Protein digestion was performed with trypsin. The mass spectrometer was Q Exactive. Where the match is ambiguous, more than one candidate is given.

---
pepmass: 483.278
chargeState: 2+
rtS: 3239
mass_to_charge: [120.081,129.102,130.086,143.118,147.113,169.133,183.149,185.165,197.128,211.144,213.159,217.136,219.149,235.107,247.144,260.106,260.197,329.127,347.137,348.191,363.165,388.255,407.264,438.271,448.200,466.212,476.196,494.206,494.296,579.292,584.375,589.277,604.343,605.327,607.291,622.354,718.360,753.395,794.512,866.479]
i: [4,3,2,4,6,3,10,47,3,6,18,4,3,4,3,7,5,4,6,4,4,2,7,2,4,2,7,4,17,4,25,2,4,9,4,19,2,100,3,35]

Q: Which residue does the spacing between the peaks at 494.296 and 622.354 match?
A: With a residue mass of 128.059, glutamine (Q) matches the gap of 128.058.

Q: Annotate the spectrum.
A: 120.081 [F immonium], 129.102 [y1-18], 130.086 [y1-17], 147.113 [y1], 185.165 [a2], 213.159 [b2], 235.107 [int SF], 260.106 [int MQ], 260.197 [y2], 329.127 [int MQS-18], 347.137 [int MQS], 348.191 [int SFL], 363.165 [int QSF], 407.264 [y3], 494.206 [int MQSF], 494.296 [y4], 604.343 [y5-18], 605.327 [y5-17], 622.354 [y5], 753.395 [y6], 866.479 [y7]

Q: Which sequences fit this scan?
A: VLMQSFLK 99%

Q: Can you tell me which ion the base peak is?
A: The signal at m/z 753.395 is annotated y6: the last 6 residues (MQSFLK), charge 1+.

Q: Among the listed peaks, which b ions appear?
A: b2.

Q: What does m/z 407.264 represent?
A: The ion observed at m/z 407.264 is y3. It represents the last 3 residues (FLK), charge 1+.

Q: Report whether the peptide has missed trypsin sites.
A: No missed sites.